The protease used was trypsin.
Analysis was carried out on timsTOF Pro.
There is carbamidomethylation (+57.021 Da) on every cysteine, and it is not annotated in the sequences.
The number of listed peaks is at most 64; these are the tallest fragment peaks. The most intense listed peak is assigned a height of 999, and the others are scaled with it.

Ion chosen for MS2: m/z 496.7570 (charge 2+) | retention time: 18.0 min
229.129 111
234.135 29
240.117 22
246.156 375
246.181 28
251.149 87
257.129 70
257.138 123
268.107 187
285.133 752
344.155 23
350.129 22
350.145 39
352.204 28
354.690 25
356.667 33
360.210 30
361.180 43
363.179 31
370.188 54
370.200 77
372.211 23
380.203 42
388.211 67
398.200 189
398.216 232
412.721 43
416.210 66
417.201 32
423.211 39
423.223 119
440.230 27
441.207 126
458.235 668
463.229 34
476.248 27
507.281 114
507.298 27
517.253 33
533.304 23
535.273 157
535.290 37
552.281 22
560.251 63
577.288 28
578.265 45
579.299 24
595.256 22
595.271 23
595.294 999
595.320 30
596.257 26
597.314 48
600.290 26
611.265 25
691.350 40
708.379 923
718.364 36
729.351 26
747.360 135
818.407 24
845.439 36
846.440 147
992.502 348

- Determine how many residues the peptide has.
  Residue count: 8.

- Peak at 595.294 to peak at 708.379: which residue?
  The gap is 113.085, which matches leucine or isoleucine (L/I), residue mass 113.084.

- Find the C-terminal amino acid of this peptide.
  Arginine [R].

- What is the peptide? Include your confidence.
  FHLHPDAR, 99%

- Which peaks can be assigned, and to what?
  y(2) +AR	246.156
y(3) +D	361.180
y(4) +P	458.235
y(5) +H	595.294
y(6) +L	708.379
y(6)^2	354.690
y(7) +H	845.439
y(7)^2	423.223
b(2) +FH	285.133
b(3) +L	398.216
b(4) +H	535.273
b(6) +PD	747.360
b(7) +A	818.407
y(2)-NH3	229.129
y(3)-NH3	344.155
y(4)-H2O	440.230
y(4)-NH3	441.207
y(5)-H2O	577.288
y(5)-NH3	578.265
y(6)-NH3	691.350
b(3)-H2O	380.203
b(6)-H2O	729.351
a(2)	257.138
a(4)	507.281
precursor	992.502
int HL	251.149
int HPD	350.145
int HLH	388.211
int LHPD	463.229